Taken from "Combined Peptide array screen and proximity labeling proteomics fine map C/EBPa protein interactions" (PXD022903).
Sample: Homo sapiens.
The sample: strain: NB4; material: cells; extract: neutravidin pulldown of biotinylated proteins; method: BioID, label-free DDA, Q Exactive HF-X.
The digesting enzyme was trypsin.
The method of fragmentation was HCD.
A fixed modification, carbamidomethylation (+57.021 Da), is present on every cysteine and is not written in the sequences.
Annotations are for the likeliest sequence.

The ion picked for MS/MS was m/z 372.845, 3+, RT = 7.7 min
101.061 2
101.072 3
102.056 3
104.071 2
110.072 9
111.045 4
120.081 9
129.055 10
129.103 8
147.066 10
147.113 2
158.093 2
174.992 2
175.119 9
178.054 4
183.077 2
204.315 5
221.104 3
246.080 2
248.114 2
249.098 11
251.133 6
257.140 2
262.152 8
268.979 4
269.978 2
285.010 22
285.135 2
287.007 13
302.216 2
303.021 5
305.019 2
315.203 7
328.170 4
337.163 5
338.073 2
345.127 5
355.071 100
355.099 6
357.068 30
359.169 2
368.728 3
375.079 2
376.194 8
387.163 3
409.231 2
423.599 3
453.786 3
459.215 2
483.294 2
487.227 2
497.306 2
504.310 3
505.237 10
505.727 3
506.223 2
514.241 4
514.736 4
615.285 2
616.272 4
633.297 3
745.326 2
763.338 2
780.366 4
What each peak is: 505.237 is y4; 120.081 is imm(F); 110.072 is imm(H); 175.119 is y1; 376.194 is y3; 262.152 is y2; 337.163 is b3; 780.366 is y6; 616.272 is y5-NH3; 514.241 is y8-H2O++; 514.736 is y8-NH3++; 102.056 is imm(E); 633.297 is y5; 101.072 is imm(Q); 487.227 is y4-H2O; 359.169 is y3-NH3; 459.215 is y7++; 763.338 is y6-NH3; 158.093 is y1-NH3; 615.285 is y5-H2O; 183.077 is b2-NH3
Match: AQHFQENSR
Estimated probability: 99%
Calculated monoisotopic mass: 1115.5108 Da | Matched intensity: 23% | Backbone bonds with an ion: 7 of 8 | Organism: Homo sapiens | Measured neutral mass: 1115.513 Da | Order taken from the database: A1-Q2